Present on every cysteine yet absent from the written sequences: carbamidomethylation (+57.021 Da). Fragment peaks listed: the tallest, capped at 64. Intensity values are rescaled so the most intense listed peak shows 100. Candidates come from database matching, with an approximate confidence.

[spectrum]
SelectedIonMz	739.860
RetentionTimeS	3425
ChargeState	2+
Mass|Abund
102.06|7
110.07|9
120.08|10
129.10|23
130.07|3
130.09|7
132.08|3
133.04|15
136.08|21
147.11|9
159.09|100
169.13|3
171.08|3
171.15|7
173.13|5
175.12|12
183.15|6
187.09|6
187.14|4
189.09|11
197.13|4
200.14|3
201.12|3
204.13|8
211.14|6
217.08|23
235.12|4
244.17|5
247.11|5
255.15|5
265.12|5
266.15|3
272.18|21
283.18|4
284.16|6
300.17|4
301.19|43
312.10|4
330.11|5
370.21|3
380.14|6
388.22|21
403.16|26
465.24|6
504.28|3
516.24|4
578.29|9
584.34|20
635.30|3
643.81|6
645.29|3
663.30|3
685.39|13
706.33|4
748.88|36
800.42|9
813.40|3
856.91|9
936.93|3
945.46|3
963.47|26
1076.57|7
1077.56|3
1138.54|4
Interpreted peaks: [(147.11, "y1"), (204.13, "y2"), (301.19, "y3"), (388.22, "y4"), (584.34, "y6"), (685.39, "y7"), (800.42, "y8"), (963.47, "y9"), (1076.57, "y10"), (217.08, "b2"), (403.16, "b3"), (516.24, "b4"), (129.10, "y1-H2O"), (130.09, "y1-NH3"), (283.18, "y3-H2O"), (284.16, "y3-NH3"), (370.21, "y4-H2O"), (945.46, "y9-H2O"), (189.09, "a2"), (169.13, "PV-CO internal"), (197.13, "PV internal"), (272.18, "WI-CO internal"), (300.17, "WI internal"), (380.14, "YDT internal"), (102.06, "Imm-E"), (136.08, "Imm-Y"), (159.09, "Imm-W")]
Likeliest peptide: SEWIYDTPVSPGK (99%)
Molecular formula: C68H99N15O22
Monoisotopic mass: 1477.7089 Da
Matched intensity: 66%
Species: Homo sapiens
Measured neutral mass: 1477.705 Da
Order not shown by the fragments: S1-E2, P8-V9

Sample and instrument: The sample was sourced from Homo sapiens. Conditions of this sample: clinical group: rheumatoid arthritis; material: CD8+ T cells; method: LC-MS/MS Q Exactive. Digest: trypsin. Fragmented using HCD.